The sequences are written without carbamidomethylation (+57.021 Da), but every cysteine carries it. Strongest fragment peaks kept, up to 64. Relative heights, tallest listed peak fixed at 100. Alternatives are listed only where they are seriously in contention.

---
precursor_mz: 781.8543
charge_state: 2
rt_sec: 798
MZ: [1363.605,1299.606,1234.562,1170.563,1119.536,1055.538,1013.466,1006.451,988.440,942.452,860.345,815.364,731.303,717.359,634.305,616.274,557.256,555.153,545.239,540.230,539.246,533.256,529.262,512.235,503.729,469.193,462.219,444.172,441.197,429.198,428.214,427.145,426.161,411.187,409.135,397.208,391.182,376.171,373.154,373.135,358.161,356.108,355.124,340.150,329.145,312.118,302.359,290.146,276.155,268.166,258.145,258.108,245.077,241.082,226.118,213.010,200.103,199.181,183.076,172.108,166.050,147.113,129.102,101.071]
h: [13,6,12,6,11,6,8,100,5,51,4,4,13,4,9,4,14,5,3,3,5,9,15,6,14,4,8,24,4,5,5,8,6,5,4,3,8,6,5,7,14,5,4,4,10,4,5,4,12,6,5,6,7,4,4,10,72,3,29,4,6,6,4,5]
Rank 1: AQQ[Deamidated]DLPQM[Oxidation]TAADEK 99%
Mass error: +0.7 ppm | Matched intensity: 80% | Bond coverage: 10 of 13 | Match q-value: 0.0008 | Order not shown by the fragments: A1-Q2, P6-M8
Peak assignments: {"147.113": "y1", "276.155": "y2", "391.182": "y3", "462.219": "y4", "533.256": "y5", "634.305": "y6", "1006.451": "y9", "503.729": "y9 2+", "1119.536": "y10", "1234.562": "y11", "1363.605": "y12", "200.103": "b2", "329.145": "b3", "444.172": "b4", "557.256": "b5", "129.102": "y1-H2O", "258.145": "y2-H2O", "942.452": "y9-CH4SO", "988.440": "y9-H2O", "1055.538": "y10-CH4SO", "1170.563": "y11-CH4SO", "1299.606": "y12-CH4SO", "183.076": "b2-NH3", "312.118": "b3-NH3", "426.161": "b4-H2O", "427.145": "b4-NH3", "539.246": "b5-H2O", "540.230": "b5-NH3", "172.108": "a2", "529.262": "a5", "226.118": "internal PQ", "245.077": "internal Q[Deamidated]D", "258.108": "internal QQ[Deamidated]", "358.161": "internal Q[Deamidated]DL", "373.135": "internal QQ[Deamidated]D", "373.154": "internal PQM[Oxidation]", "545.239": "internal PQM[Oxidation]TA", "616.274": "internal PQM[Oxidation]TAA", "101.071": "imm. Q"}

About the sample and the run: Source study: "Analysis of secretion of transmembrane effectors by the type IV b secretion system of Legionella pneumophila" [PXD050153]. Species: Legionella pneumophila. Cleaved with trypsin. MS instrument: Q Exactive | fragmentation: HCD.